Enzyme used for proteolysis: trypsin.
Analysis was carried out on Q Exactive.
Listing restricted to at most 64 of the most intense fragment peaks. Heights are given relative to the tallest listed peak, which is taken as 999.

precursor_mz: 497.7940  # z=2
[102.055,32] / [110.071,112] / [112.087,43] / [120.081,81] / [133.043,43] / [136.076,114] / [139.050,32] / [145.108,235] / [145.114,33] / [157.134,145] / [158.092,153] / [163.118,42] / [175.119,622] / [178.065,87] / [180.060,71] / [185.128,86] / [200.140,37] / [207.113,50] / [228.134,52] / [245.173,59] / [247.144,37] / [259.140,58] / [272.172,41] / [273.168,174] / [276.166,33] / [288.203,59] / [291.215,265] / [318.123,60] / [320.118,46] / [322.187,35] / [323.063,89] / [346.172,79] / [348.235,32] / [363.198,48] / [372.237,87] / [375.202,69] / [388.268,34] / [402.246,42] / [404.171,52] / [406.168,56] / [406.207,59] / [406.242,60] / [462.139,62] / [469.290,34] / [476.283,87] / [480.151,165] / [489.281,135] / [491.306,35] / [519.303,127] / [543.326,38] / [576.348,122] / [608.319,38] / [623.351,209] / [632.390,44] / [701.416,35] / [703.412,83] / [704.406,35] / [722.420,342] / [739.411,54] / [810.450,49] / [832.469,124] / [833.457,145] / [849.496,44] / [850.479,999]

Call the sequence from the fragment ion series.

Precursor: m/z 497.7940; charge: 2+; neutral mass: 993.573 Da.

For the y series, read from the C-terminus and start from water plus a proton (19.018):
y1 175.119: +156.101 = R
y2 276.166: +101.047 = T
y3 363.198: +87.032 = S
y4 476.283: +113.085 = L/I
y5 623.351: +147.068 = F
y6 722.420: +99.069 = V
Taking the last y ion from MH+ leaves 272.16 = Q with the terminal +144.10

b series, N-terminal end first, starting from the mass of a proton (1.007):
b1 273.168: +272.161 = Q with the terminal +144.10
b2 372.237: +99.069 = V
b3 519.303: +147.066 = F
b4 632.390: +113.087 = L/I
Delta mass, final b ion to full peptide (MH+ minus water): 344.18 = an unread stretch

Peptide: (+144.10)-QVFLSTR | calculated mass: 993.573 Da. The ladders do not distinguish L from I.

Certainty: very high, 99%
What each peak is:
m/z 112.087: immonium R-NH3
m/z 120.081: immonium F
m/z 145.108: intact tag
m/z 158.092: y1-NH3
m/z 175.119: y1
m/z 245.173: a1
m/z 259.140: y2-NH3
m/z 273.168: b1
m/z 276.166: y2
m/z 346.172: y3-NH3
m/z 363.198: y3
m/z 372.237: b2
m/z 476.283: y4
m/z 489.281: precursor-NH3(2+)
m/z 491.306: a3
m/z 519.303: b3
m/z 623.351: y5
m/z 632.390: b4
m/z 701.416: b5-H2O
m/z 704.406: y6-H2O
m/z 722.420: y6